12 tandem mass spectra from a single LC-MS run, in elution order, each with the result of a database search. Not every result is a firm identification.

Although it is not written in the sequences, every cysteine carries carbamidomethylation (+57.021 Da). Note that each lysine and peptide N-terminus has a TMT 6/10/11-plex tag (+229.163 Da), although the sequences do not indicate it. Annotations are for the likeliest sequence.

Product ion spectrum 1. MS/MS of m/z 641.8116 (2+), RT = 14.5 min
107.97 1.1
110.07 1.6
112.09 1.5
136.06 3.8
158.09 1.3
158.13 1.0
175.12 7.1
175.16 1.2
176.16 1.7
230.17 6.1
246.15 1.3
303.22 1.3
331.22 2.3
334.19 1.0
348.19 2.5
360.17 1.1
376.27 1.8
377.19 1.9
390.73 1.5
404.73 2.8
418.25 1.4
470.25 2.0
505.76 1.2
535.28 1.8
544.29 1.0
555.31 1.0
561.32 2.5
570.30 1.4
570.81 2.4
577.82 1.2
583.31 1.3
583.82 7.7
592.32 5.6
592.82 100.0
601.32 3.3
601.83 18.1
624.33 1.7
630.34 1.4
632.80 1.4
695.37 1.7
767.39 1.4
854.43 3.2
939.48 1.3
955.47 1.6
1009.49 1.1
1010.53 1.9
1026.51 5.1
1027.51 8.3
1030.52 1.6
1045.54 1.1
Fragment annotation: y1 = 175.12, y2 = 246.15, y3 = 377.19, y5 = 561.32, b1 = 331.22, b2 = 418.25, b3 = 555.31, y1-NH3 = 158.09, y3-NH3 = 360.17, y5-NH3 = 544.29, y6-H3PO4 = 630.34, y7-H3PO4 = 767.39, y8-H3PO4 = 854.43, b4-H3PO4 = 624.33, b5-H3PO4 = 695.37, b5-H3PO4^2 = 348.19, b6-H3PO4^2 = 404.73, b7-H3PO4 = 939.48, b7-H3PO4^2 = 470.25, b8-H3PO4 = 1010.53, b8-H3PO4^2 = 505.76, a1 = 303.22, precursor-H3PO4^2 = 592.82, precursor-H2O^2 = 632.80, H immonium = 110.07, R-NH3 immonium = 112.09, tag ion = 230.17
Sequence: TSHS(ph)AIMAR
Confidence: 0.99

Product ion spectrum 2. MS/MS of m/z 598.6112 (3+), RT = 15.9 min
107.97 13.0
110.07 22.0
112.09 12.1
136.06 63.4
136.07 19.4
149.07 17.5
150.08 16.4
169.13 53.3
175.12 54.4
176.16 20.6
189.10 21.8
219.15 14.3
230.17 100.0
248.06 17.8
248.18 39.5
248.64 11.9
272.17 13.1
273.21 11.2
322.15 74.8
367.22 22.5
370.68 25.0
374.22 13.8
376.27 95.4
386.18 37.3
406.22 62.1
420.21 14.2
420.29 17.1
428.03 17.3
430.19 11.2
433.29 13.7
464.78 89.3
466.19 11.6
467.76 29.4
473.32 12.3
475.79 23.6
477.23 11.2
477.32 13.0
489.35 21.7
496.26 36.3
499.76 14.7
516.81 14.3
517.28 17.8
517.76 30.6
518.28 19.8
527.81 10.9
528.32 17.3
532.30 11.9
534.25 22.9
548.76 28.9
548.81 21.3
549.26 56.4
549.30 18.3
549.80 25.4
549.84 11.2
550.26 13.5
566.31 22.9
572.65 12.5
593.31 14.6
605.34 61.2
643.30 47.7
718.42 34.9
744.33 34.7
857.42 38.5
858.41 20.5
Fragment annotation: y1 = 175.12, b1 = 367.22, b2 = 496.26, b2^2 = 248.64, b3 = 643.30, b3^2 = 322.15, b4^2 = 370.68, b5^2 = 420.21, y4-NH3 = 430.19, y7-H3PO4 = 744.33, y8-H3PO4 = 857.42, H immonium = 110.07, R-NH3 immonium = 112.09, tag ion = 230.17
Sequence: HEM(ox)PVIS(ph)NNSANR
Confidence: 0.65
Alternatives: HEM(ox)PVISNNS(ph)ANR (confidence 0.30)
These differ only in where the modification sits.

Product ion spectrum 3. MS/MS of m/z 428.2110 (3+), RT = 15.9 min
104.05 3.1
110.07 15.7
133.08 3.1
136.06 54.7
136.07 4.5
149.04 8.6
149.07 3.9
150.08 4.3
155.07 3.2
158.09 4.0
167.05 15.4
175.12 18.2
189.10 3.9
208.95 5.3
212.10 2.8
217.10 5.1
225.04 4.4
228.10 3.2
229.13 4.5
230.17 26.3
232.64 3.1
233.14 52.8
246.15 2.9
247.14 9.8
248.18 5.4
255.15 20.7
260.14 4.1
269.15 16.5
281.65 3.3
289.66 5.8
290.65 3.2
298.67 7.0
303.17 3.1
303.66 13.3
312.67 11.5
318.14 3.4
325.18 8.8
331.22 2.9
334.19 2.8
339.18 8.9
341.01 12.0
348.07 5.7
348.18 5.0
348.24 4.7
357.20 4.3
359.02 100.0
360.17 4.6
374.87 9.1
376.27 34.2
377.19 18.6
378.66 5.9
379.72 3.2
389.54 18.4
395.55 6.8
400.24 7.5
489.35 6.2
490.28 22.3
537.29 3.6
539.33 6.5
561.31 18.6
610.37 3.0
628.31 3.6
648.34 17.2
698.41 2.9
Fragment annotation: y1 = 175.12, y3 = 377.19, y3^2 = 189.10, y4 = 490.28, y5 = 561.31, y6 = 648.34, b1 = 331.22, b3^2 = 318.14, y1-NH3 = 158.09, y2-NH3 = 229.13, y3-NH3 = 360.17, b2-H3PO4 = 400.24, b3-H3PO4 = 537.29, b3-H3PO4^2 = 269.15, b4-H3PO4^2 = 312.67, b5-H3PO4^2 = 348.18, precursor-H3PO4^3 = 395.55, M immonium = 104.05, H immonium = 110.07, tag ion = 230.17
Sequence: TS(ph)HSAIMAR
Confidence: 0.90
Alternatives: T(ph)SHSAIMAR (confidence 0.05)
These differ only in where the modification sits.

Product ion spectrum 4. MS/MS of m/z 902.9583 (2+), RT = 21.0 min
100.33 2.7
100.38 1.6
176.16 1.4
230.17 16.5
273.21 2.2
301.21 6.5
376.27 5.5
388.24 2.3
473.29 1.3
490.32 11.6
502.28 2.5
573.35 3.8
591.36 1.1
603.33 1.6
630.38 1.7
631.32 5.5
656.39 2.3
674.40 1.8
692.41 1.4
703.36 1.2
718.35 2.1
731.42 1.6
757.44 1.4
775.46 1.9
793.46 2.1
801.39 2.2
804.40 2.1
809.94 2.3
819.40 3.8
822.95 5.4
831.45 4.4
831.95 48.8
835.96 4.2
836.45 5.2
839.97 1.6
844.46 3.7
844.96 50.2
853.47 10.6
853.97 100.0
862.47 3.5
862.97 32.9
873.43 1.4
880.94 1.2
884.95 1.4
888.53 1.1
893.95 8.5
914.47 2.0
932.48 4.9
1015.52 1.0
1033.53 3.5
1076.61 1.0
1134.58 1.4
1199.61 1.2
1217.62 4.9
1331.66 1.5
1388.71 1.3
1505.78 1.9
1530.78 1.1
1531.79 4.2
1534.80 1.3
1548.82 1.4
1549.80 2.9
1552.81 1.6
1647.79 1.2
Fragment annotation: y1 = 376.27, y2 = 490.32, y3 = 591.36, y4 = 692.41, y5 = 873.43, b1 = 301.21, b2 = 388.24, b3 = 502.28, b4 = 631.32, b5 = 718.35, b6 = 819.40, b7 = 932.48, y2-NH3 = 473.29, y3-H2O = 573.35, y4-H2O = 674.40, y5-H3PO4 = 775.46, y6-H3PO4 = 888.53, y8-H3PO4 = 1076.61, y9-H3PO4^2 = 603.33, b6-H2O = 801.39, b7-H2O = 914.47, b8-H3PO4 = 1015.52, b10-H3PO4 = 1217.62, b11-H3PO4 = 1331.66, a1 = 273.21, precursor-H3PO4^2 = 853.97, precursor-H2O^2 = 893.95, tag ion = 230.17
Sequence: ASNESTIT(ph)TTNK
Confidence: 0.45
Alternatives: ASNESTITT(ph)TNK (confidence 0.25); ASNESTITTT(ph)NK (confidence 0.25)
These differ only in where the modification sits.

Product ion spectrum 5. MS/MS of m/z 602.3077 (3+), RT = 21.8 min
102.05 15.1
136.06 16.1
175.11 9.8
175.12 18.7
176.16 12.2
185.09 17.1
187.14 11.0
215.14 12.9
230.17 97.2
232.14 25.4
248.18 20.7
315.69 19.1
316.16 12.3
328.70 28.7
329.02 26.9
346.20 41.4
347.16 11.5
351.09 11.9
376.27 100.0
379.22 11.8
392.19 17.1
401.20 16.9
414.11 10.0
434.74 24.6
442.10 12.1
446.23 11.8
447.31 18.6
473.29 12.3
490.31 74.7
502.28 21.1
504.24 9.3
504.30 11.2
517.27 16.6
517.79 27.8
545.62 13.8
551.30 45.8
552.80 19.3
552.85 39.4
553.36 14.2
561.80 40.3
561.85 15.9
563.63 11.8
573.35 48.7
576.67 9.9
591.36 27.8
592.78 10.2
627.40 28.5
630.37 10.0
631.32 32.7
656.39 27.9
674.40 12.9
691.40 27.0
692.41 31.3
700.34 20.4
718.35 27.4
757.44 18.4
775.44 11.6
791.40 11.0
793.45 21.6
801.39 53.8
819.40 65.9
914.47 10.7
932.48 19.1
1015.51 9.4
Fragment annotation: y1 = 376.27, y2 = 490.31, y3 = 591.36, y4 = 692.41, b3 = 502.28, b4 = 631.32, b5 = 718.35, b6 = 819.40, b7 = 932.48, y2-NH3 = 473.29, y3-H2O = 573.35, y4-H2O = 674.40, y5-H3PO4 = 775.44, b5-H2O = 700.34, b6-H2O = 801.39, b7-H2O = 914.47, b8-H3PO4 = 1015.51, a6 = 791.40, E immonium = 102.05, tag ion = 230.17
Sequence: ASNESTIT(ph)TTNK
Confidence: 0.40
Alternatives: ASNEST(ph)ITTTNK (confidence 0.25); ASNESTITT(ph)TNK (confidence 0.15); ASNESTITTT(ph)NK (confidence 0.05)
These differ only in where the modification sits.

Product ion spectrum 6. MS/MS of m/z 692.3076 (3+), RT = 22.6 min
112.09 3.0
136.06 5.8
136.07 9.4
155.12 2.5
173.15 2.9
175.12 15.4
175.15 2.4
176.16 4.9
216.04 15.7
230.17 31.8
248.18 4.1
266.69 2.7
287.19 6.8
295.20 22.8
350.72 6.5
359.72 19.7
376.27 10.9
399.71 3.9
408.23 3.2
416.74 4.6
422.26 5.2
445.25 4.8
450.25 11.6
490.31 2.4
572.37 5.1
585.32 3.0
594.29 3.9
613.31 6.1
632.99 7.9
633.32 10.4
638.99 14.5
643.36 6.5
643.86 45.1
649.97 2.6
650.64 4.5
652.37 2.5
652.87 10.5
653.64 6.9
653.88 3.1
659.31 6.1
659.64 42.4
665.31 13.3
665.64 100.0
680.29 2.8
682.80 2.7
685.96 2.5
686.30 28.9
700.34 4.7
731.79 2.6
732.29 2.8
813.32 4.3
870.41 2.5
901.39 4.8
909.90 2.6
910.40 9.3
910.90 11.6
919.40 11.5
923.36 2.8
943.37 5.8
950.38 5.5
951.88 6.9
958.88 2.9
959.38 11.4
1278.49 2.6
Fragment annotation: y1 = 175.12, y2^2 = 266.69, y3^2 = 295.20, y4^2 = 359.72, y5^2 = 416.74, y6^2 = 445.25, y9^2 = 731.79, y10^2 = 813.32, b1 = 287.19, b2 = 450.25, b3 = 613.31, b4 = 700.34, b5 = 943.37, y3-NH3 = 572.37, y4-H2O^2 = 350.72, y5-NH3^2 = 408.23, a2 = 422.26, a3 = 585.32, precursor-H3PO4^3 = 659.64, precursor-H2O^3 = 686.30, R-NH3 immonium = 112.09, Y immonium = 136.07, Y(ph) immonium = 216.04, tag ion = 230.17, y9^2+i = 732.29
Sequence: GYYSY(ph)Y(ph)GNEGKR
Confidence: 0.98

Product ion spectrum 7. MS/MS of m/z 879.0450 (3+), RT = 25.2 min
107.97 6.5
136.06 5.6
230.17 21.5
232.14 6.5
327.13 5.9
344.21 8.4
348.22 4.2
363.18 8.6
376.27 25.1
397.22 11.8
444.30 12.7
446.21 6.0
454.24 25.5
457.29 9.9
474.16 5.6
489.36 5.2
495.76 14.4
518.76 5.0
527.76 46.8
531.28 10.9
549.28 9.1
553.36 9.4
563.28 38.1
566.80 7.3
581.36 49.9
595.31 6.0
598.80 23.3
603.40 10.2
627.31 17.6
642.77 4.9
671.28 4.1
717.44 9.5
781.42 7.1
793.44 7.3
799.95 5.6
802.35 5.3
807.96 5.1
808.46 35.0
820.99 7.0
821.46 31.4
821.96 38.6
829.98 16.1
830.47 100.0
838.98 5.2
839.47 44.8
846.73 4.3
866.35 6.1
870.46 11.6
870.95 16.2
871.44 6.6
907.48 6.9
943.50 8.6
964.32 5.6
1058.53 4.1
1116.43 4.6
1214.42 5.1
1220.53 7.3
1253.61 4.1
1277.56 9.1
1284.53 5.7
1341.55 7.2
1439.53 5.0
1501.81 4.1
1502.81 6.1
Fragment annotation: y2 = 232.14, y3 = 363.18, y8 = 964.32, y10 = 1214.42, y13 = 1439.53, b2 = 444.30, b3 = 581.36, b5 = 793.44, b5^2 = 397.22, b6 = 907.48, b6^2 = 454.24, b7^2 = 527.76, b8^2 = 563.28, b9^2 = 598.80, b10 = 1253.61, b10^2 = 627.31, y4-H3PO4 = 446.21, y8-H3PO4 = 866.35, y10-H3PO4 = 1116.43, y12-H3PO4 = 1284.53, y12-H3PO4^2 = 642.77, y13-H3PO4 = 1341.55, y13-H3PO4^2 = 671.28, b7-H2O^2 = 518.76, a3 = 553.36, internal PDN = 327.13, internal PDNM(ox) = 474.16, tag ion = 230.17
Sequence: TLHPDNM(ox)AAGPASYGM(ox)TDT(ph)MGR
Confidence: 0.80
Alternatives: TLHPDNM(ox)AAGPASYGM(ox)T(ph)DTMGR (confidence 0.15)
These differ only in where the modification sits.

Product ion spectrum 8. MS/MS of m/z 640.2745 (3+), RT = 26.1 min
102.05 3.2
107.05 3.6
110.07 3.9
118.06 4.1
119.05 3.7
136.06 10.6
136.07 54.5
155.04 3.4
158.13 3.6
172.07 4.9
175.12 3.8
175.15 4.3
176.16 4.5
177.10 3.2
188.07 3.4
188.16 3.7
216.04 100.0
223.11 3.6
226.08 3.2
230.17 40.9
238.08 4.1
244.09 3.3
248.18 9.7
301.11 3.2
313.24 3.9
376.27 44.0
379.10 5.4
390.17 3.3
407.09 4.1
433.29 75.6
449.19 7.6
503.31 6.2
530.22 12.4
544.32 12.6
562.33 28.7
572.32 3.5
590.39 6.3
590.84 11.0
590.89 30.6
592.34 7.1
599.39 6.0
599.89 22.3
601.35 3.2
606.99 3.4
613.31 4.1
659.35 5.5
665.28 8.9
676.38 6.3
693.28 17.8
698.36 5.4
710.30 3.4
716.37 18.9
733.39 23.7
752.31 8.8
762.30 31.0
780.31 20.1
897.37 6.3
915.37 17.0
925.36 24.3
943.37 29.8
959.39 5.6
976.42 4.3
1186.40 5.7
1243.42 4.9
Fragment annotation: y1 = 376.27, y2 = 433.29, y3 = 562.33, y4 = 676.38, y5 = 733.39, y6 = 976.42, b2 = 530.22, b3 = 693.28, b4 = 780.31, b5 = 943.37, b6 = 1186.40, b7 = 1243.42, y3-H2O = 544.32, y4-NH3 = 659.35, y5-NH3 = 716.37, y6-NH3 = 959.39, b4-H2O = 762.30, b5-H2O = 925.36, a3 = 665.28, a4 = 752.31, a5 = 915.37, internal GN = 172.07, internal NE-H2O = 226.08, internal NE = 244.09, internal GNE = 301.11, internal Y(ph)Y-CO = 379.10, internal Y(ph)Y = 407.09, E immonium = 102.05, Y immonium = 136.07, Y(ph) immonium = 216.04, tag ion = 230.17
Sequence: GY(ph)YSYY(ph)GNEGK
Confidence: 0.99

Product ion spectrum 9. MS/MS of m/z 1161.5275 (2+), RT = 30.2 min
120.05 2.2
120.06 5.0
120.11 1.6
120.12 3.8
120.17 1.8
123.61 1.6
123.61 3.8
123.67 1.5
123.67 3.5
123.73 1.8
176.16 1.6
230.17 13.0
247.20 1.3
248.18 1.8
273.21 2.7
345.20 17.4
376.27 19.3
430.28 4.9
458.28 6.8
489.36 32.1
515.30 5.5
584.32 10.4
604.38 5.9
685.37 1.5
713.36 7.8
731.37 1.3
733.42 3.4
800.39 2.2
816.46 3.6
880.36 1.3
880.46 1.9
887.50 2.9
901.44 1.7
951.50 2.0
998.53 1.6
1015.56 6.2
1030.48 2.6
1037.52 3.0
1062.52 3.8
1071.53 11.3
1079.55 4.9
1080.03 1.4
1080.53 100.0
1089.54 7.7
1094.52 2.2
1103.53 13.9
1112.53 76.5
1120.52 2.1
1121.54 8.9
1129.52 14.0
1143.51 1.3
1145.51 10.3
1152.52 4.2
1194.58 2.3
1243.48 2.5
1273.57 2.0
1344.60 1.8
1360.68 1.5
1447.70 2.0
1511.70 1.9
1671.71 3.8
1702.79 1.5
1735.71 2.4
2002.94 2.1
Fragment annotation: y1 = 376.27, y2 = 489.36, y3 = 604.38, y4 = 733.42, y5 = 880.46, y6 = 951.50, y7 = 1079.55, y8 = 1194.58, y11 = 1511.70, b1 = 345.20, b2 = 458.28, b3 = 515.30, b9 = 1243.48, y5-CH4SO = 816.46, y6-CH4SO = 887.50, y7-CH4SO = 1015.56, y7-NH3 = 1062.52, y10-CH4SO = 1360.68, y11-CH4SO = 1447.70, b4-H3PO4 = 584.32, b5-H3PO4 = 713.36, b6-H3PO4 = 800.39, b6-H2O = 880.36, b7-H3PO4 = 901.44, b8-H3PO4 = 1030.48, b9-H3PO4 = 1145.51, b10-H3PO4 = 1273.57, b11-H3PO4 = 1344.60, b14-H3PO4 = 1735.71, a2 = 430.28, precursor-H3PO4^2 = 1112.53, precursor-CH4SO^2 = 1129.52, precursor-H2O^2 = 1152.52, tag ion = 230.17
Sequence: DIGS(ph)ESTEDQAM(ox)EDIK
Confidence: 0.90
Alternatives: DIGSES(ph)TEDQAM(ox)EDIK (confidence 0.05)
These differ only in where the modification sits.

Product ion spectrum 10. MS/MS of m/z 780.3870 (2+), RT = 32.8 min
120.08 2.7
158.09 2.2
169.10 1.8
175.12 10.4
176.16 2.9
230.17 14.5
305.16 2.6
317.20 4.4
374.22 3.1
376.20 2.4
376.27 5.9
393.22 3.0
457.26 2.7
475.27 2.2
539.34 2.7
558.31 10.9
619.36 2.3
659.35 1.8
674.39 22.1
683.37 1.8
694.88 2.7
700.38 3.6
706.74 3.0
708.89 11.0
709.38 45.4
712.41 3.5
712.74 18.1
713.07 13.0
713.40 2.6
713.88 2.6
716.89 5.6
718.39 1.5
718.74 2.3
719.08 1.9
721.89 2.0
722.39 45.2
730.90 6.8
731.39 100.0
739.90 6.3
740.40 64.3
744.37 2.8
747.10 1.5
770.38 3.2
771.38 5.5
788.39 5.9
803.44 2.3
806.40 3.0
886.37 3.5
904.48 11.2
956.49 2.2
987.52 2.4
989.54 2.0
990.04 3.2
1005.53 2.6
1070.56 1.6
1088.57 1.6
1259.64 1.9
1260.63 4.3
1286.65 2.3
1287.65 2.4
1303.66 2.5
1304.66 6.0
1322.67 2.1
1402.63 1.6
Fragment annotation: y1 = 175.12, y3 = 393.22, y6 = 674.39, y7 = 803.44, y8 = 904.48, b1 = 317.20, b2 = 374.22, b3 = 475.27, b6 = 886.37, y1-NH3 = 158.09, y2-NH3 = 305.16, y3-NH3 = 376.20, y9-H3PO4 = 987.52, y10-H3PO4 = 1088.57, b3-H2O = 457.26, b4-H3PO4 = 558.31, b5-H3PO4 = 659.35, b6-H3PO4 = 788.39, b8-H3PO4 = 956.49, precursor-H3PO4^2 = 731.39, precursor-H2O^2 = 771.38, F immonium = 120.08, tag ion = 230.17
Sequence: SGTT(ph)TEPAIAFR
Confidence: 0.65
Alternatives: SGT(ph)TTEPAIAFR (confidence 0.35)
These differ only in where the modification sits.

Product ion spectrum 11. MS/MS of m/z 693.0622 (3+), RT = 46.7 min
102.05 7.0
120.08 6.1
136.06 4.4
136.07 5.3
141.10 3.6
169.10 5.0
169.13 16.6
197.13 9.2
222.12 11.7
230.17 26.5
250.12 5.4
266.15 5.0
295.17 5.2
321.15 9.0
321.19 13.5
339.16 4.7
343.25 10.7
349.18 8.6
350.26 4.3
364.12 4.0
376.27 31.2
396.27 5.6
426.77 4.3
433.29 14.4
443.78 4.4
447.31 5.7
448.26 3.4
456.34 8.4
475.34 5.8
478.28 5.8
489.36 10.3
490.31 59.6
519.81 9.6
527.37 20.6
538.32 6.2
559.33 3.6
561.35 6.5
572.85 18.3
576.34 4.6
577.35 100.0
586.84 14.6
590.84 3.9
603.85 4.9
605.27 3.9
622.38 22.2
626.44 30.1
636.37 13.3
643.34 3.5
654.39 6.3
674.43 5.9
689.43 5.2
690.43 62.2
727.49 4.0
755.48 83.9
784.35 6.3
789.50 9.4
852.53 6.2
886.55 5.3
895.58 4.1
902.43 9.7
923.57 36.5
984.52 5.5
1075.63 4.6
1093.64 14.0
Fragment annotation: y1 = 376.27, y2 = 433.29, y3 = 490.31, y4 = 577.35, y5 = 690.43, y6 = 789.50, y7 = 886.55, y7^2 = 443.78, b1 = 343.25, b2 = 456.34, b3 = 527.37, b4 = 626.44, b5 = 755.48, b6 = 852.53, b7 = 923.57, y4-H2O = 559.33, b9-H3PO4 = 1093.64, a5 = 727.49, a7 = 895.58, internal PA-CO = 141.10, internal PA = 169.10, internal PV-CO = 169.13, internal PV = 197.13, internal S(ph)PV = 364.12, E immonium = 102.05, tag ion = 230.17
Sequence: IIAVEPATS(ph)PVLSGGK
Confidence: 0.90
Alternatives: IIAVEPAT(ph)SPVLSGGK (confidence 0.10)
These differ only in where the modification sits.

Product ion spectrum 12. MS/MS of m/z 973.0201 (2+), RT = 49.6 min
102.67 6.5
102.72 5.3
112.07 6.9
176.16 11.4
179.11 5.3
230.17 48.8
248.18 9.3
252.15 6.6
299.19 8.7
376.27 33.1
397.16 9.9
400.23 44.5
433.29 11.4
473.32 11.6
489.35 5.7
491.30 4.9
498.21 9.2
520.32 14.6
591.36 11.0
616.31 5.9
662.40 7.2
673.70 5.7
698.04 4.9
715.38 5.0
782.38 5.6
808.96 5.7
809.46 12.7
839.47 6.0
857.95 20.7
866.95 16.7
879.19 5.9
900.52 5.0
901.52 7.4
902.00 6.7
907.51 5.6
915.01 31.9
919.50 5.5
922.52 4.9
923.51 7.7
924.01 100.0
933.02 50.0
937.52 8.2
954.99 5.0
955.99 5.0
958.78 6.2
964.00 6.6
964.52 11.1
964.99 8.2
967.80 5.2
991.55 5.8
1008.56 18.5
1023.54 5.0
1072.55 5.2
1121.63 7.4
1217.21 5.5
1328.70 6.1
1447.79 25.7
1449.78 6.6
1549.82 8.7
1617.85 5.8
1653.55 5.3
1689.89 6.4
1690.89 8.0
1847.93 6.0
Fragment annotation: y1 = 376.27, y2 = 433.29, y3 = 520.32, y4 = 591.36, y5 = 662.40, y6 = 809.46, y7 = 937.52, y8 = 1008.56, y9 = 1121.63, y13 = 1447.79, b1 = 397.16, b2 = 498.21, y7-H2O = 919.50, b2-H3PO4 = 400.23, b7-H3PO4 = 839.47, precursor-H3PO4^2 = 924.01, precursor-H2O^2 = 964.00, tag ion = 230.17
Sequence: S(ph)TPASAIAQFAASGK
Confidence: 0.85
Alternatives: none of these (confidence 0.15)

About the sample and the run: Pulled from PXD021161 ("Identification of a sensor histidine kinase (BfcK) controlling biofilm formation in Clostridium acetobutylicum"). This sample is of Clostridium acetobutylicum origin. Phosphoproteomic comparison of Clostridium acetobutylicum strains, including a histidine kinase (bfcK) disruptant that loses biofilm formation, grown in P2 medium. Cells were sampled at 12 h (exponential) and 36 h (solventogenesis) and analysed by TMT-labelled proteomics and phosphoproteomics. The digesting enzyme was trypsin. The instrument in this experiment was Q Exactive; ions were fragmented by HCD.